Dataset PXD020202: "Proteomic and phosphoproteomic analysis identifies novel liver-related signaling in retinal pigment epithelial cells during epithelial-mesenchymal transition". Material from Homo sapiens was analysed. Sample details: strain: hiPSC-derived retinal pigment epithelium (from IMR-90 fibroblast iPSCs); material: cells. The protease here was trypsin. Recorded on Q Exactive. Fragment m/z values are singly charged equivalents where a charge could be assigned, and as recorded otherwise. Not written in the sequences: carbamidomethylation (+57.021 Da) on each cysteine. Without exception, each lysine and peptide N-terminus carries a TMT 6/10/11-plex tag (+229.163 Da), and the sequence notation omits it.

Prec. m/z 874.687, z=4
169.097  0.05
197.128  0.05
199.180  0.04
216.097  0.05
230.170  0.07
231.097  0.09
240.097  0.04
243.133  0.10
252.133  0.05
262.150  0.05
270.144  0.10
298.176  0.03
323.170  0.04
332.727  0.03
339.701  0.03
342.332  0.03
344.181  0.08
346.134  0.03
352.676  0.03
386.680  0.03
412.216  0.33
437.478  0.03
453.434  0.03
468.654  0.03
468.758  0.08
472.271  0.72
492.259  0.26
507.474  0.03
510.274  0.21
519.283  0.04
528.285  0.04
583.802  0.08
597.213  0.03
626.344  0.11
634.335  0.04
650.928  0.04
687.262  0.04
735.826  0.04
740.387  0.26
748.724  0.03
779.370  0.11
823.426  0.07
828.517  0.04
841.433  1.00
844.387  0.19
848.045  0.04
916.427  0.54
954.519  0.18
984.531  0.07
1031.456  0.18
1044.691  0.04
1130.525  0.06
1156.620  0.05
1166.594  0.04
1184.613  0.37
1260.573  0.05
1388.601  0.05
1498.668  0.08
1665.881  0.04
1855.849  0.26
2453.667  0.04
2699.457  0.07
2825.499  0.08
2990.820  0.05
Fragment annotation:
169.097	internal-PA
216.097	internal-NT
230.170	intact tag
231.097	internal-TE
243.133	internal-EI
252.133	internal-TPA-H2O
262.150	y2
270.144	internal-TPA
344.181	internal-LTE
472.271	b2
492.259	y4
626.344	b4
740.387	b5
779.370	y7
823.426	b6-H2O
841.433	b6
844.387	y15²⁺
916.427	y8
954.519	b7
1031.456	y9
1130.525	y10
1156.620	a9
1166.594	b9-H2O
1184.613	b9
1498.668	y13-NH3
1855.849	y17
Rank 1: NQPGNTLTEILETPATAQQEVDHATDMVSR
ID confidence: 90%
Alternative assignments: none found
Mods: only the fixed ones; Chemical formula: C143[13C]4H240N41[15N]O54S; Calculated mass: 3494.7150 Da; Backbone bonds with an ion: 14 of 29; From protein: Ras GTPase-activating-like protein IQGAP2 (IQGAP2, Q13576); Location: 1313-1342; Protein's organism: Homo sapiens; Measured neutral mass: 3494.719 Da; Order not fixed by the main ion series: N1-Q2, P3-G4, T8-E9, I10-T13, P14-A15, T16-E20, A24-D26, M27-V28, S29-R30